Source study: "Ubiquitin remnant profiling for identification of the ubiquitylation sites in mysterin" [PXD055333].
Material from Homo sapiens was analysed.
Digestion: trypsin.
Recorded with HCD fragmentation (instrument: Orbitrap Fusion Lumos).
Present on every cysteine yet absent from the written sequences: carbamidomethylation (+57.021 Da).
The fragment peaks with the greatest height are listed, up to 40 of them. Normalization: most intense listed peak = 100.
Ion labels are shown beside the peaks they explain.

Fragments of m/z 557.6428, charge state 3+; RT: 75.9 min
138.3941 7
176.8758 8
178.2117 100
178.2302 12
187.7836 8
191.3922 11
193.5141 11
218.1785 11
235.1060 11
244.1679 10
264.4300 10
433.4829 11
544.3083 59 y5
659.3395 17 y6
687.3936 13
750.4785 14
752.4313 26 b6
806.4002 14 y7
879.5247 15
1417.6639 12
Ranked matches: {"LK(+114.04)IPEGLFDPSNVK": "90%"}
Precursor mass error: +1.6 ppm | Share of listed intensity explained: 30% | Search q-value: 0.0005 | Protein match: Actin-like protein 6A (ACTL6A, O96019) | Protein positions: 302-315 | Organism: Homo sapiens | Residues the ladder does not order: L1-G6, P10-K14